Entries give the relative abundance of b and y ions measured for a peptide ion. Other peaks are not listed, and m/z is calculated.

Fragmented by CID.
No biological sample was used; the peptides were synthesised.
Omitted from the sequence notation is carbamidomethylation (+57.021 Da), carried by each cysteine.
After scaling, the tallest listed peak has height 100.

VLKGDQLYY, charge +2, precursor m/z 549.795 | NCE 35
182.08 31 y1
213.16 8 b2
321.18 1 b6 2+
341.25 10 b3
345.14 45 y2
377.73 2 b7 2+
398.28 1 b4
458.23 16 y3
459.26 53 b8 2+
500.26 1 y8 2+
513.30 8 b5
586.29 4 y4
641.36 12 b6
701.31 1 y5
754.45 71 b7
758.34 6 y6
886.43 33 y7
917.51 100 b8
999.51 2 y8

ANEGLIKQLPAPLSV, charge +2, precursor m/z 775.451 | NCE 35
315.13 1 b3
318.20 1 y3
372.15 1 b4
415.26 49 y4
476.79 1 y9 2+
484.28 1 b9 2+
485.24 6 b5
486.29 5 y5
532.81 1 b10 2+
568.33 2 b11 2+
583.34 77 y6
598.32 12 b6
616.85 9 b12 2+
618.39 1 y12 2+
673.40 37 b13 2+
682.91 5 y13 2+
696.43 11 y7
716.91 27 b14 2+
726.41 5 b7
739.93 1 y14 2+
824.49 5 y8
854.47 10 b8
952.58 37 y9
967.56 100 b9
1064.61 5 b10
1065.67 21 y10
1135.65 84 b11
1178.75 2 y11
1232.70 1 b12
1235.77 4 y12
1345.78 2 b13
1364.81 1 y13
1432.82 1 b14

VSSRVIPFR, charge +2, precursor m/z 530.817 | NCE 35
175.12 37 y1
187.11 4 b2
265.16 1 b5 2+
266.67 1 y4 2+
274.14 1 b3
316.20 1 y5 2+
322.19 5 y2
370.23 6 b7 2+
394.25 6 y6 2+
419.24 76 y3
430.24 31 b4
437.77 20 y7 2+
481.28 8 y8 2+
532.32 1 y4
631.39 60 y5
642.39 100 b6
739.45 3 b7
787.49 1 y6
874.53 1 y7
886.51 73 b8
961.56 1 y8

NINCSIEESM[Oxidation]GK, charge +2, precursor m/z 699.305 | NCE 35
204.13 3 y2
228.13 17 b2
342.18 8 b3
351.17 6 y3
405.19 1 y7 2+
438.20 29 y4
448.71 1 y8 2+
502.21 14 b4
528.72 2 y9 2+
567.24 24 y5
585.74 55 y10 2+
589.24 6 b5
642.28 12 y11 2+
702.32 1 b6
809.37 17 y7
831.37 9 b7
896.40 36 y8
960.41 12 b8
1047.44 4 b9
1056.43 32 y9
1170.48 100 y10
1194.48 5 b10
1251.50 2 b11
1283.56 1 y11

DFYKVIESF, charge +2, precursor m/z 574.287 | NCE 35
166.09 13 y1
253.12 50 y2
263.10 25 b2
382.16 52 y3
426.17 12 b3
443.24 2 y7 2+
448.23 3 b7 2+
491.75 21 b8 2+
495.24 17 y4
516.77 3 y8 2+
554.26 8 b4
594.31 9 y5
653.33 18 b5
722.41 22 y6
766.41 100 b6
885.47 69 y7
895.46 72 b7
982.49 45 b8

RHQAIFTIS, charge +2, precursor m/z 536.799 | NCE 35
219.13 15 y2
247.14 1 b4 2+
294.17 6 b2
303.68 2 b5 2+
320.18 7 y3
377.21 11 b6 2+
422.23 6 b3
427.74 100 b7 2+
458.75 1 y8 2+
467.25 27 y4
484.28 84 b8 2+
493.26 11 b4
580.33 3 y5
606.35 62 b5
651.37 1 y6
753.42 37 b6
779.43 4 y7
854.46 47 b7
916.49 1 y8
967.55 1 b8

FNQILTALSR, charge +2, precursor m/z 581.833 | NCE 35
175.12 2 y1
262.12 31 b2
262.15 31 y2
274.16 1 y5 2+
375.24 20 y3
387.25 1 y7 2+
390.18 27 b3
446.27 27 y4
451.28 10 y8 2+
503.26 37 b4
508.30 5 y9 2+
547.32 59 y5
616.35 21 b5
660.40 100 y6
717.39 8 b6
773.49 52 y7
788.43 7 b7
901.51 43 b8
901.55 43 y8
988.55 3 b9
1015.59 1 y9

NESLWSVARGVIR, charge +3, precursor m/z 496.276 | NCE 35
175.12 1 y1
194.14 1 y3 2+
244.09 20 b2
288.20 1 y2
300.70 1 y5 2+
331.12 4 b3
336.22 6 y6 2+
385.75 5 y7 2+
387.27 2 y3
429.27 18 y8 2+
444.21 4 b4
444.29 4 y4
522.27 47 b9 2+
522.31 47 y9 2+
550.78 1 b10 2+
578.85 35 y10 2+
600.31 1 b11 2+
600.39 1 y5
622.37 100 y11 2+
630.29 7 b5
656.85 1 b12 2+
671.43 1 y6
686.89 7 y12 2+
717.32 1 b6
770.50 1 y7
816.39 1 b7
857.53 1 y8

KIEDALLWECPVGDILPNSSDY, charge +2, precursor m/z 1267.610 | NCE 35
371.23 1 b3
384.14 1 y3
471.17 1 y4
486.26 2 b4
557.29 2 b5
585.22 1 y5
670.38 12 b6
678.34 1 b11 2+
682.27 100 y6
756.38 3 b13 2+
783.46 38 b7
795.35 27 y7
813.90 1 b14 2+
870.44 1 b15 2+
908.44 3 y8
926.98 1 b16 2+
969.54 37 b8
975.51 1 b17 2+
1023.46 2 y9
1032.53 1 b18 2+
1076.04 2 b19 2+
1080.48 20 y10
1098.58 42 b9
1177.07 6 b21 2+
1179.55 2 y11
1258.61 6 b10
1276.61 5 y12
1355.67 1 b11
1436.64 37 y13
1454.73 25 b12
1511.76 4 b13
1565.68 24 y14
1626.78 6 b14
1739.87 20 b15
1751.76 33 y15
1852.95 78 b16
1864.84 9 y16
1950.00 1 b17
1977.93 1 y17

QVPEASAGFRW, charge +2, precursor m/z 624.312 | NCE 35
205.10 2 y1
228.13 10 b2
325.19 1 b3
361.20 6 y2
362.18 1 y6 2+
454.23 1 b4
462.22 1 y8 2+
508.27 7 y3
510.75 100 y9 2+
522.27 10 b10 2+
525.27 3 b5
560.28 3 y10 2+
565.29 10 y4
612.30 1 b6
636.33 6 y5
683.34 1 b7
723.36 10 y6
740.36 1 b8
794.39 4 y7
887.43 1 b9
923.44 1 y8
1020.49 60 y9
1043.53 1 b10

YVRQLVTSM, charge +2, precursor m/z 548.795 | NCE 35
150.06 1 y1
237.09 27 y2
263.14 5 b2
274.15 1 b4 2+
338.14 34 y3
380.23 2 b6 2+
419.24 8 b3
437.21 9 y4
467.26 1 y8 2+
474.27 48 b8 2+
660.38 24 b5
678.35 3 y6
759.45 100 b6
834.45 14 y7
860.50 50 b7
933.52 2 y8
947.53 22 b8

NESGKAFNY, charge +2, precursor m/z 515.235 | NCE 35
182.08 7 y1
244.09 40 b2
294.14 1 b6 2+
296.12 11 y2
321.67 1 y5 2+
331.12 8 b3
350.18 1 y6 2+
388.15 1 b4
393.69 1 y7 2+
424.70 10 b8 2+
443.19 2 y3
458.21 2 y8 2+
514.23 1 y4
587.28 3 b6
642.32 2 y5
699.35 18 y6
734.35 13 b7
786.38 100 y7
848.39 14 b8
915.42 1 y8